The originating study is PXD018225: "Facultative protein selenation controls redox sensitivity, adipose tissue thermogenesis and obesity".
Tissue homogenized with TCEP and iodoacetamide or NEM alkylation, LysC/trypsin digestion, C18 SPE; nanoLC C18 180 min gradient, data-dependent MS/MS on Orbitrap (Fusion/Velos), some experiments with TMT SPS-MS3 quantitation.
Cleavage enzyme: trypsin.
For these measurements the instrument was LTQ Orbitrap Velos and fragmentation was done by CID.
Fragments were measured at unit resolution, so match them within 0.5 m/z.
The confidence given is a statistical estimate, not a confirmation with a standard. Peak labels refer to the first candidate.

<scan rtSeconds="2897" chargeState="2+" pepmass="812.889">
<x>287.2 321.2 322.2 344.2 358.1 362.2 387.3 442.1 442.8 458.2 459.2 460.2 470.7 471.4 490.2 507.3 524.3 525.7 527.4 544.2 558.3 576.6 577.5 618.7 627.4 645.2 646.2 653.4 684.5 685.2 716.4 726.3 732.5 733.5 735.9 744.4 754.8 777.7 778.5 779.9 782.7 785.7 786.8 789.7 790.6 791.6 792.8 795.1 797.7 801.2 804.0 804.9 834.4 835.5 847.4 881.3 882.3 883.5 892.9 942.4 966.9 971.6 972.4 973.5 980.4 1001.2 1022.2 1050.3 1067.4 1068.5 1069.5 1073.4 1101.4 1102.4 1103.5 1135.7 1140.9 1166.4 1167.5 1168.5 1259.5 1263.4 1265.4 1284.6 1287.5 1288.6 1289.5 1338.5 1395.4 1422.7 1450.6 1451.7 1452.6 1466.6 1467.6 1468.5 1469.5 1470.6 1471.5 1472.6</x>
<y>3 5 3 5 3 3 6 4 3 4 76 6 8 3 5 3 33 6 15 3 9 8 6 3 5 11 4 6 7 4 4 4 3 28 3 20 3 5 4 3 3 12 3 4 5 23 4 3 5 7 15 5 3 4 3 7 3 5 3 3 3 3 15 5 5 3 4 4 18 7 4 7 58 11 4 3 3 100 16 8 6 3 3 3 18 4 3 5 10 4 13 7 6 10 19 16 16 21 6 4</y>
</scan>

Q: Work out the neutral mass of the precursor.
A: 1623.763 Da; that is (m/z − 1.00728) times 2.

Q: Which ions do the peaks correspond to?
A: 287.2 b1; 321.2 y2-NH3; 344.2 b2; 459.2 b3; 460.2 b3 M+1; 507.3 y3-NH3; 524.3 y3; 558.3 b4; 645.2 b5; 646.2 b5 M+1; 653.4 y4; 726.3 b6-H2O; 744.4 b6; 804.0 p-H2O++; 881.3 y5; 882.3 y5 M+1; 972.4 b7; 973.5 b7 M+1; 980.4 y6; 1067.4 y7; 1068.5 y7 M+1; 1073.4 a8; 1101.4 b8; 1102.4 b8 M+1; 1166.4 y8; 1167.5 y8 M+1; 1263.4 y9-H2O; 1287.5 b9; 1288.6 b9 M+1; 1338.5 y10; 1450.6 b10; 1451.7 b10 M+1

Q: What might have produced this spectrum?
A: (+229.16)-GGDVSVC(+125.05)EWYR - high

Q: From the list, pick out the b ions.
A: b1, b2, b3, b4, b5, b6, b7, b8, b9 and b10.

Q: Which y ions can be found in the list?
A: y3, y4, y5, y6, y7, y8 and y10.